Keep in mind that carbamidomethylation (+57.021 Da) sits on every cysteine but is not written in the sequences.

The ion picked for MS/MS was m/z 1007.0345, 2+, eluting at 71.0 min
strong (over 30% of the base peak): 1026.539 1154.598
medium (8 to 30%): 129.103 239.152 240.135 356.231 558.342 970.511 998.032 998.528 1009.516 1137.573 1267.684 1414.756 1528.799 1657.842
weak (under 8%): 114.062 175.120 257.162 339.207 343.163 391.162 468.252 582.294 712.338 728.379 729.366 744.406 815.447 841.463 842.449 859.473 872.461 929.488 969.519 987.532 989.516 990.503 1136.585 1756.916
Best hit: QKVENFIQPGGAGEALQAR [99%]
Error: +5.2 ppm
Explained intensity: 92%
Backbone bonds with an ion: 13 of 18
Source protein: Carnitine O-acetyltransferase, mitochondrial (CAT2, Q5AMQ5)
Organism: Candida albicans
Neutral mass: 2012.054 Da
Residues the ladder does not order: Q1-K2, G13-E14, A15-A18
Fragment matches:
y1	175.120
b2-H2O	239.152
b2-NH3	240.135
b2	257.162
b3-NH3	339.207
internal VEN	343.163
b3	356.231
internal ENF	391.162
b4-NH3	468.252
y5	558.342
b5-NH3	582.294
b6-NH3	729.366
y7	744.406
y8	815.447
b7-H2O	841.463
b7-NH3	842.449
b7	859.473
y9	872.461
y10	929.488
b8-H2O	969.519
b8-NH3	970.511
b8	987.532
parent-H2O++	998.032
parent-NH3++	998.528
y11-NH3	1009.516
y11	1026.539
y12-H2O	1136.585
y12-NH3	1137.573
y12	1154.598
y13	1267.684
y14	1414.756
y15	1528.799
y16	1657.842
y17	1756.916

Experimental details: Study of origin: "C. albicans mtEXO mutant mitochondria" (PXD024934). Sample species: Candida albicans. Protein cleavage by trypsin. Which instrument and fragmentation? LTQ Orbitrap Elite and HCD.